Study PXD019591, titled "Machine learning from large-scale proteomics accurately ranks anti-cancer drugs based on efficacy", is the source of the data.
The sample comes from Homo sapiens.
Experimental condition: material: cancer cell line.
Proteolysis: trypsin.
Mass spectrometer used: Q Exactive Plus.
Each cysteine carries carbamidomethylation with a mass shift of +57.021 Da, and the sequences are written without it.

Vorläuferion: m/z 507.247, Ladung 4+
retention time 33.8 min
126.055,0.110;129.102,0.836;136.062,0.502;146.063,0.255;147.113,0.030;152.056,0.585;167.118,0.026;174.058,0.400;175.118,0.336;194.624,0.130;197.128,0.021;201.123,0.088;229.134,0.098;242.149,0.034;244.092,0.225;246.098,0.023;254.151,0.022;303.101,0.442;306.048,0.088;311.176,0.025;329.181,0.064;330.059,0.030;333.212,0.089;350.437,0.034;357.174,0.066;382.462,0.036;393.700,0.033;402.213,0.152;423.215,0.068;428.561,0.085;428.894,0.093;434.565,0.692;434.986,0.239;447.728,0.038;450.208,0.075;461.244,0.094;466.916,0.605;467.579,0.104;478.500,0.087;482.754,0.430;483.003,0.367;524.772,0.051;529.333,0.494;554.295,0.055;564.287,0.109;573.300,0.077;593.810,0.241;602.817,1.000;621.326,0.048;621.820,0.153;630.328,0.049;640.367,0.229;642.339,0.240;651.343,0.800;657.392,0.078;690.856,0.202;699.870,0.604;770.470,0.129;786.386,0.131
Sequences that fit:
1. (ac)-MEVKPPPGRPQPDS(ph)GRR (confidence 99%)
Mods: acetylation on the N-terminus and phosphorylation on S14 | Calculated monoisotopic mass: 2024.9615 Da | Share of listed intensity explained: 43% | Cleavages seen: 5 of 16 | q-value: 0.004 | Taxon: Homo sapiens | Precursor neutral mass: 2024.959 Da
Annotation:
y1: 175.118
y3^2: 194.624
b1: 174.058
b2: 303.101
b11^2: 630.328
y4-H3PO4^2: 229.134
y8-H3PO4^2: 447.728
y10-H3PO4^2: 554.295
y11-H3PO4^2: 602.817
y12-H3PO4^2: 651.343
y13-H3PO4^2: 699.870
b7-H2O^2: 402.213
b11-H2O^2: 621.326
b11-NH3^2: 621.820
a1: 146.063
p-H3PO4^4: 482.754
p-H3PO4^4 isotope: 483.003